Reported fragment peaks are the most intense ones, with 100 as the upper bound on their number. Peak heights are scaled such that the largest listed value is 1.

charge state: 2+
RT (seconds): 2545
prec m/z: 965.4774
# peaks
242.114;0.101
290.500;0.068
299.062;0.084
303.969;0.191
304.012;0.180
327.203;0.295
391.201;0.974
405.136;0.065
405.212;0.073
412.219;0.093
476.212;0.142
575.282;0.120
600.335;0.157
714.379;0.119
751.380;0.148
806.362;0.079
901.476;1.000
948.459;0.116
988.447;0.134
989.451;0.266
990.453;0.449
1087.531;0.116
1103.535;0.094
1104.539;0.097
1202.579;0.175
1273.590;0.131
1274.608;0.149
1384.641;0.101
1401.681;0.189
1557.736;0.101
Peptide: TASLGVQADSGTQNPENIK
Reliability: 90%
Calculated monoisotopic mass: 1928.9439 Da; Precursor mass error: -1.9 ppm; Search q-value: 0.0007; Neutral mass: 1928.940 Da
What each peak is:
b(3)-H2O	242.11
b(5)-H2O	412.22
y(5)	600.34
y(6)	714.38
y(10)	1087.53
y(11)	1202.58
y(12)	1273.59
y(13)-NH3	1384.64
y(13)	1401.68
y(15)	1557.74

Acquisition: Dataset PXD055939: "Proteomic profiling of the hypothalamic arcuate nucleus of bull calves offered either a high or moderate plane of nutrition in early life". Sample: Bos taurus. Protein cleavage by trypsin. Note that the data were acquired on Q Exactive HF with HCD fragmentation.